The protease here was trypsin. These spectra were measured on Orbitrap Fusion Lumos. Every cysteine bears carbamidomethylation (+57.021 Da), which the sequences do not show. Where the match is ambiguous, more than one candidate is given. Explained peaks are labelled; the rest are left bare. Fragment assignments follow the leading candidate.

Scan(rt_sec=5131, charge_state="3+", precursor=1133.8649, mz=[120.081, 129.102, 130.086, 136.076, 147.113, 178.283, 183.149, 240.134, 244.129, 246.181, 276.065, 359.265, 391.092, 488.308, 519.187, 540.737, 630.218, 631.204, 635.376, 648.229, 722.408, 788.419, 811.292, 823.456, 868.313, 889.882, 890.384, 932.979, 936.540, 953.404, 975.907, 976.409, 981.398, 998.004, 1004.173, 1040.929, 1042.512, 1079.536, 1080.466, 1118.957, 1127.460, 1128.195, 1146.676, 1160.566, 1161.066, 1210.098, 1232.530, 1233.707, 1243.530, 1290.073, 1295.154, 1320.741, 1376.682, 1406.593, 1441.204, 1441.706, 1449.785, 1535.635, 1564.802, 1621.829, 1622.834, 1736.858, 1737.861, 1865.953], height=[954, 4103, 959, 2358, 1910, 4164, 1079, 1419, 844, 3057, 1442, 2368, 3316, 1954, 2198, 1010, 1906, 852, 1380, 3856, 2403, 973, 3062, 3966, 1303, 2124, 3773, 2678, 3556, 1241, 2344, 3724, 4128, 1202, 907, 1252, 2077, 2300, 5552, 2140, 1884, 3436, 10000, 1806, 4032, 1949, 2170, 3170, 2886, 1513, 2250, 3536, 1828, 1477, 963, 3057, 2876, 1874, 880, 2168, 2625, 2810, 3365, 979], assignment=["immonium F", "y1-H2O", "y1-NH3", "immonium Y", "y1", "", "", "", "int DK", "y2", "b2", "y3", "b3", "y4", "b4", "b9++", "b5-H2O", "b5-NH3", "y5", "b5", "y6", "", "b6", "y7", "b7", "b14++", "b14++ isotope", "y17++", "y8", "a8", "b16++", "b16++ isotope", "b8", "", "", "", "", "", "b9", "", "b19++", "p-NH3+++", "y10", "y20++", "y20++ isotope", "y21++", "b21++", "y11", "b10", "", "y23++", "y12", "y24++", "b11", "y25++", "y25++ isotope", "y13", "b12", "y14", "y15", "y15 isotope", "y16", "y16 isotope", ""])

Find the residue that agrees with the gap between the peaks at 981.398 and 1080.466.
A difference of 99.068 is observed; it matches valine (V), residue mass 99.068.

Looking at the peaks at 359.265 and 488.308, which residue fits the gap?
Taking the difference yields 129.043, in agreement with glutamate (E), residue mass 129.043.

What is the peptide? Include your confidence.
CDDKEYGIVYYEKDGDESSPILTSFELVK
Reliability: 0.99

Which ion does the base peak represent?
m/z 1146.676 = y10; the last 10 residues (PILTSFELVK), charge 1+.

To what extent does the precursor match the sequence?
The calculated value is m/z 1133.8657, and the resulting error is -0.7 ppm.

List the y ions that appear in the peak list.
y1, y2, y3, y4, y5, y6, y7, y8, y10, y11, y12, y13, y14, y15, y16, y17, y20, y21, y23, y24 and y25.